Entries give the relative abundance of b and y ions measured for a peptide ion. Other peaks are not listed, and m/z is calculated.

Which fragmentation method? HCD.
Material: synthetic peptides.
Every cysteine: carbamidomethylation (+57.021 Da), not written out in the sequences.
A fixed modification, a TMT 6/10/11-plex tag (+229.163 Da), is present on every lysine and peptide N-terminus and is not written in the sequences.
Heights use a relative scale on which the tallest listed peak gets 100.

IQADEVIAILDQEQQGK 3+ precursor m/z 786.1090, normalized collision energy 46
m/z 343.25; abundance 16; label b1
m/z 376.28; abundance 17; label y1
m/z 433.30; abundance 39; label y2
m/z 471.31; abundance 17; label b2
m/z 542.35; abundance 9; label b3
m/z 561.36; abundance 18; label y3
m/z 657.38; abundance 42; label b4
m/z 689.41; abundance 9; label y4
m/z 786.42; abundance 100; label b5
m/z 818.46; abundance 6; label y5
m/z 885.49; abundance 78; label b6
m/z 946.52; abundance 3; label y6
m/z 998.57; abundance 20; label b7
m/z 1061.54; abundance 3; label y7
m/z 1069.61; abundance 16; label b8
m/z 1174.63; abundance 1; label y8
m/z 1182.69; abundance 1; label b9

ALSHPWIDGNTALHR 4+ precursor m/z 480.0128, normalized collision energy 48
m/z 156.59; abundance 9; label y2++
m/z 175.12; abundance 86; label y1
m/z 213.13; abundance 2; label y3++
m/z 248.65; abundance 1; label y4++
m/z 295.15; abundance 26; label y8+++
m/z 301.21; abundance 63; label b1
m/z 312.18; abundance 46; label y2
m/z 319.69; abundance 39; label b4++
m/z 368.22; abundance 8; label b5++
m/z 414.29; abundance 63; label b2
m/z 425.26; abundance 50; label y3
m/z 461.26; abundance 11; label b6++
m/z 496.30; abundance 23; label y4
m/z 501.32; abundance 100; label b3
m/z 517.80; abundance 2; label b7++
m/z 575.32; abundance 3; label b8++
m/z 597.35; abundance 6; label y5
m/z 603.83; abundance 1; label b9++
m/z 638.38; abundance 59; label b4
m/z 768.41; abundance 3; label y7
m/z 883.44; abundance 2; label y8

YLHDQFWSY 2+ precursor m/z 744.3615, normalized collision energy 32
m/z 182.08; abundance 3; label y1
m/z 269.11; abundance 5; label y2
m/z 379.71; abundance 22; label b4++
m/z 393.23; abundance 6; label b1
m/z 443.73; abundance 100; label b5++
m/z 455.19; abundance 3; label y3
m/z 506.32; abundance 12; label b2
m/z 517.27; abundance 47; label b6++
m/z 610.31; abundance 6; label b7++
m/z 643.38; abundance 12; label b3
m/z 653.82; abundance 18; label b8++
m/z 758.40; abundance 31; label b4
m/z 886.46; abundance 21; label b5
m/z 1033.53; abundance 19; label b6
m/z 1219.61; abundance 1; label b7

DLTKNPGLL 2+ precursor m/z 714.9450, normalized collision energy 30
m/z 245.19; abundance 2; label y2
m/z 345.20; abundance 20; label b1
m/z 399.26; abundance 15; label y4
m/z 458.28; abundance 8; label b2
m/z 458.80; abundance 12; label b4++
m/z 513.30; abundance 2; label y5
m/z 515.82; abundance 71; label b5++
m/z 559.33; abundance 5; label b3
m/z 564.34; abundance 9; label b6++
m/z 592.86; abundance 67; label b7++
m/z 649.40; abundance 100; label b8++
m/z 870.56; abundance 5; label y6
m/z 916.59; abundance 3; label b4
m/z 971.61; abundance 7; label y7
m/z 1030.63; abundance 14; label b5
m/z 1084.69; abundance 7; label y8

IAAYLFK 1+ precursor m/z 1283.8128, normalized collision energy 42
m/z 343.25; abundance 58; label b1
m/z 376.28; abundance 19; label y1
m/z 414.29; abundance 95; label b2
m/z 485.33; abundance 100; label b3
m/z 523.34; abundance 17; label y2
m/z 636.43; abundance 7; label y3
m/z 648.39; abundance 34; label b4
m/z 761.48; abundance 6; label b5
m/z 799.49; abundance 3; label y4
m/z 870.53; abundance 3; label y5
m/z 941.57; abundance 2; label y6

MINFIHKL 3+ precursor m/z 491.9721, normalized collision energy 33
m/z 313.71; abundance 56; label y3++
m/z 361.21; abundance 11; label b1
m/z 370.26; abundance 4; label y4++
m/z 443.79; abundance 2; label y5++
m/z 474.29; abundance 14; label b2
m/z 489.36; abundance 73; label y2
m/z 493.28; abundance 15; label b6++
m/z 500.81; abundance 2; label y6++
m/z 557.35; abundance 2; label y7++
m/z 588.34; abundance 83; label b3
m/z 626.42; abundance 100; label y3
m/z 735.41; abundance 89; label b4
m/z 739.50; abundance 8; label y4
m/z 848.49; abundance 37; label b5
m/z 886.57; abundance 2; label y5

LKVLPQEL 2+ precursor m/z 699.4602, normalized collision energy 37
m/z 132.10; abundance 3; label y1
m/z 343.25; abundance 8; label b1
m/z 389.20; abundance 2; label y3
m/z 456.84; abundance 100; label b4++
m/z 486.26; abundance 23; label y4
m/z 505.36; abundance 9; label b5++
m/z 569.39; abundance 41; label b6++
m/z 599.34; abundance 2; label y5
m/z 633.91; abundance 32; label b7++
m/z 700.51; abundance 18; label b2
m/z 799.58; abundance 30; label b3
m/z 912.66; abundance 37; label b4
m/z 1055.67; abundance 3; label y7
m/z 1137.78; abundance 2; label b6

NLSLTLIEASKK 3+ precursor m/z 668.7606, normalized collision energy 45
m/z 344.21; abundance 100; label b1
m/z 376.28; abundance 46; label y1
m/z 410.79; abundance 4; label y3++
m/z 446.31; abundance 16; label y4++
m/z 457.30; abundance 54; label b2
m/z 510.83; abundance 7; label y5++
m/z 544.33; abundance 80; label b3
m/z 567.37; abundance 6; label y6++
m/z 623.91; abundance 3; label y7++
m/z 657.41; abundance 53; label b4
m/z 674.43; abundance 4; label y8++
m/z 733.53; abundance 9; label y2
m/z 758.46; abundance 68; label b5
m/z 774.49; abundance 4; label y10++
m/z 820.57; abundance 17; label y3
m/z 871.55; abundance 25; label b6
m/z 891.60; abundance 21; label y4
m/z 984.63; abundance 14; label b7
m/z 1020.65; abundance 25; label y5
m/z 1113.67; abundance 15; label b8
m/z 1133.73; abundance 15; label y6
m/z 1184.71; abundance 5; label b9
m/z 1246.81; abundance 8; label y7
m/z 1271.74; abundance 4; label b10
m/z 1347.86; abundance 6; label y8

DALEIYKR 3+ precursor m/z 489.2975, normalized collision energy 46
m/z 175.12; abundance 100; label y1
m/z 266.69; abundance 2; label y2++
m/z 345.20; abundance 46; label b1
m/z 348.22; abundance 3; label y3++
m/z 404.77; abundance 8; label y4++
m/z 416.23; abundance 69; label b2
m/z 469.29; abundance 4; label y5++
m/z 525.83; abundance 2; label y6++
m/z 529.32; abundance 47; label b3
m/z 532.38; abundance 2; label y2
m/z 561.35; abundance 8; label y7++
m/z 646.39; abundance 3; label b7++
m/z 658.36; abundance 63; label b4
m/z 695.44; abundance 4; label y3
m/z 771.45; abundance 10; label b5
m/z 808.52; abundance 3; label y4
m/z 934.51; abundance 3; label b6
m/z 937.57; abundance 4; label y5
m/z 1050.65; abundance 2; label y6

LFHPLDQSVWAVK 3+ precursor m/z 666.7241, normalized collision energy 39
m/z 314.19; abundance 24; label b3++
m/z 343.25; abundance 22; label b1
m/z 362.72; abundance 10; label b4++
m/z 376.28; abundance 69; label y1
m/z 419.26; abundance 16; label b5++
m/z 475.34; abundance 55; label y2
m/z 476.78; abundance 63; label b6++
m/z 490.32; abundance 50; label b2
m/z 540.81; abundance 25; label b7++
m/z 546.38; abundance 70; label y3
m/z 584.32; abundance 17; label b8++
m/z 627.38; abundance 100; label b3
m/z 633.86; abundance 3; label b9++
m/z 724.43; abundance 2; label b4
m/z 732.46; abundance 59; label y4
m/z 762.41; abundance 2; label b11++
m/z 831.53; abundance 9; label y5
m/z 837.52; abundance 4; label b5
m/z 918.56; abundance 6; label y6
m/z 952.55; abundance 8; label b6
m/z 1046.62; abundance 2; label y7
m/z 1080.60; abundance 2; label b7
m/z 1161.65; abundance 2; label y8

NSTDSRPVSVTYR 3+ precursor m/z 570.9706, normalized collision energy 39
m/z 175.12; abundance 35; label y1
m/z 338.18; abundance 3; label y2
m/z 344.21; abundance 10; label b1
m/z 411.23; abundance 6; label y7++
m/z 431.25; abundance 8; label b2
m/z 439.23; abundance 5; label y3
m/z 445.73; abundance 12; label b6++
m/z 489.28; abundance 2; label y8++
m/z 532.29; abundance 9; label b3
m/z 532.80; abundance 100; label y9++
m/z 538.30; abundance 4; label y4
m/z 543.79; abundance 1; label b8++
m/z 587.31; abundance 7; label b9++
m/z 625.33; abundance 19; label y5
m/z 636.84; abundance 3; label b10++
m/z 647.32; abundance 83; label b4
m/z 684.35; abundance 2; label y12++
m/z 687.36; abundance 6; label b11++
m/z 724.40; abundance 6; label y6
m/z 734.35; abundance 4; label b5
m/z 768.90; abundance 3; label b12++
m/z 821.45; abundance 38; label y7

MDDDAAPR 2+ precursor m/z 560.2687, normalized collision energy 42
m/z 175.12; abundance 42; label y1
m/z 272.17; abundance 22; label y2
m/z 343.21; abundance 7; label y3
m/z 361.21; abundance 7; label b1
m/z 414.25; abundance 100; label y4
m/z 476.24; abundance 16; label b2
m/z 529.27; abundance 24; label y5
m/z 591.26; abundance 27; label b3
m/z 644.30; abundance 23; label y6
m/z 706.29; abundance 90; label b4
m/z 759.33; abundance 9; label y7
m/z 777.33; abundance 36; label b5
m/z 848.37; abundance 21; label b6

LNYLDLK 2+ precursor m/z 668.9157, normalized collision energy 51
m/z 343.25; abundance 84; label b1
m/z 376.28; abundance 39; label y1
m/z 457.30; abundance 100; label b2
m/z 489.36; abundance 37; label y2
m/z 604.39; abundance 7; label y3
m/z 620.36; abundance 20; label b3
m/z 717.47; abundance 3; label y4
m/z 733.44; abundance 4; label b4
m/z 848.47; abundance 14; label b5

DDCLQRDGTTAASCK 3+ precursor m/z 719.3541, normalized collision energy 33
m/z 312.17; abundance 10; label y3++
m/z 345.20; abundance 50; label b1
m/z 376.28; abundance 43; label y1
m/z 460.22; abundance 100; label b2
m/z 509.25; abundance 31; label b6++
m/z 536.31; abundance 33; label y2
m/z 566.77; abundance 71; label b7++
m/z 595.28; abundance 10; label b8++
m/z 620.25; abundance 38; label b3
m/z 623.34; abundance 74; label y3
m/z 645.80; abundance 12; label b9++
m/z 648.33; abundance 12; label y10++
m/z 694.38; abundance 67; label y4
m/z 696.32; abundance 17; label b10++
m/z 712.36; abundance 14; label y11++
m/z 731.84; abundance 29; label b11++
m/z 733.34; abundance 38; label b4
m/z 765.41; abundance 45; label y5
m/z 767.36; abundance 21; label b12++
m/z 768.90; abundance 7; label y12++
m/z 810.88; abundance 7; label b13++
m/z 848.92; abundance 90; label y13++
m/z 861.40; abundance 36; label b5
m/z 866.46; abundance 26; label y6
m/z 890.89; abundance 12; label b14++
m/z 906.43; abundance 55; label y14++
m/z 1024.53; abundance 36; label y8
m/z 1132.53; abundance 12; label b7
m/z 1139.56; abundance 14; label y9